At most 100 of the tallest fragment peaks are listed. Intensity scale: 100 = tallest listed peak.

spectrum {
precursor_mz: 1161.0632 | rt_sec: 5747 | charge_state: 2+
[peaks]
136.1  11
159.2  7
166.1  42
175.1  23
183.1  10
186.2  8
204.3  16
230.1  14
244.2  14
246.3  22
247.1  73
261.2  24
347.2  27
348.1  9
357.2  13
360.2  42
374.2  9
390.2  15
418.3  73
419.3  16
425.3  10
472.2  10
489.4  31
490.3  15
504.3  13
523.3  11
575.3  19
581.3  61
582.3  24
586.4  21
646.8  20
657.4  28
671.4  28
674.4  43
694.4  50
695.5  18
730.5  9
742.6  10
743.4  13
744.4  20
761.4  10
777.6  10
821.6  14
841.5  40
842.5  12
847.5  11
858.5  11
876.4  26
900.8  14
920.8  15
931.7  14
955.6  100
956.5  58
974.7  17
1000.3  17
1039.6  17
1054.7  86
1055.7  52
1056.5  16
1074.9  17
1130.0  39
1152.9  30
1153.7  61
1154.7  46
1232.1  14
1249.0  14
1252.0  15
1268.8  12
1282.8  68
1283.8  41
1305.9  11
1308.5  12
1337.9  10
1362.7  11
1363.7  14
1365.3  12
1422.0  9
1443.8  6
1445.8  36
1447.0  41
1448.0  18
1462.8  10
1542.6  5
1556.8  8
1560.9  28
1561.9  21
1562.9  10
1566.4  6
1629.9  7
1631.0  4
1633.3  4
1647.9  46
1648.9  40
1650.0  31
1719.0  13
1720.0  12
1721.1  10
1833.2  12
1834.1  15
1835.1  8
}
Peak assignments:
- 175.1: y1 +R
- 246.3: y2 +A
- 347.2: y3 +T
- 418.3: y4 +A
- 581.3: y5 +Y
- 694.4: y6 +L
- 841.5: y7 +F
- 955.6: y8 +N
- 1054.7: y9 +V
- 1153.7: y10 +V
- 1282.8: y11 +E
- 1445.8: y12 +Y
- 1560.9: y13 +D
- 1647.9: y14 +S
- 1719.0: y15 +A
- 247.1: b2 +VM[Oxidation]
- 360.2: b3 +L
- 489.4: b4 +E
- 674.4: b6 +NA
- 761.4: b7 +S
- 876.4: b8 +D
- 1039.6: b9 +Y
- 1629.9: y14-H2O
- 586.4: b5-NH3
- 657.4: b6-NH3
- 743.4: b7-H2O
- 744.4: b7-NH3
- 858.5: b8-H2O
- 1462.8: b13-H2O
- 575.3: a5
- 136.1: imm(Y)
- 419.3: y4 isotope
- 582.3: y5 isotope
- 695.5: y6 isotope
- 842.5: y7 isotope
- 956.5: y8 isotope
- 1055.7: y9 isotope
- 1154.7: y10 isotope
- 1283.8: y11 isotope
- 1561.9: y13 isotope
- 1631.0: y14-H2O isotope
- 1648.9: y14 isotope
- 1720.0: y15 isotope
Putative peptide: VM[Oxidation]LENASDYEVVNFLYATAR
P(correct): 99%
Mods: oxidation on M2
Theoretical neutral mass: 2320.1045 Da
Mass error: +3.1 ppm
Matched intensity: 64%
Backbone bonds with an ion: 18 of 19
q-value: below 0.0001
Neutral mass: 2320.112 Da

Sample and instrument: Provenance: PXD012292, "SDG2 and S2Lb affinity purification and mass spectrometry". The origin of the sample is Arabidopsis thaliana. Sample details: material: seedlings; time: 10 days old. Proteolysis was carried out with trypsin. Which instrument? Orbitrap Fusion. Fragments were measured at unit resolution, so match them within 0.5 m/z.